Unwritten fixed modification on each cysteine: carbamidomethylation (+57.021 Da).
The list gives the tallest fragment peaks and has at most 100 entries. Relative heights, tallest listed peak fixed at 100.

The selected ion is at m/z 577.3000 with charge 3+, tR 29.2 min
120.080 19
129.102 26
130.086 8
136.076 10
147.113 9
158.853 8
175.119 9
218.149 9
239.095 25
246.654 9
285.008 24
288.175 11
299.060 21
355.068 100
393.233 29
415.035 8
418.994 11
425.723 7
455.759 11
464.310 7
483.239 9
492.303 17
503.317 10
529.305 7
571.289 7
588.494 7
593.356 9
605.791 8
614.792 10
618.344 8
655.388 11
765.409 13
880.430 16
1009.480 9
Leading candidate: RVHVTQEDFDLATAK
Reliability: confident
Also possible: none close
Mods: none
Monoisotopic mass: 1728.8795 Da
Precursor mass error: -0.8 ppm
Share of listed intensity explained: 45%
Bonds covered: 10 of 14
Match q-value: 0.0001
Protein's organism: Aspergillus brasiliensis
Measured neutral mass: 1728.878 Da
Residues whose order the peaks leave open: R1-H3, L11-T13
Annotated peaks: 147.113 y1 +K; 218.149 y2 +A; 503.317 y5 +LAT; 618.344 y6 +D; 765.409 y7 +F; 880.430 y8 +D; 1009.480 y9 +E; 393.233 b3 +RVH; 492.303 b4 +V; 246.654 b4²⁺; 593.356 b5 +T; 425.723 b7²⁺ +QE; 483.239 b8²⁺ +D; 129.102 y1-H2O; 130.086 y1-NH3; 120.080 b2-NH3²⁺; 288.175 b5-H2O²⁺; 571.289 prec-H2O³⁺

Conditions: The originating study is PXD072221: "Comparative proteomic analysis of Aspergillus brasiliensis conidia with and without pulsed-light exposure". The sample was prepared from Aspergillus brasiliensis CBS 101740. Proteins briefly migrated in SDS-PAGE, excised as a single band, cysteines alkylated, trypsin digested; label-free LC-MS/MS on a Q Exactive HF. The sample: strain: CBS 101740; material: conidia; treatment: pulsed light; dose: 1.24 J/cm2. The protease here was trypsin. Spectrometer: Q Exactive HF.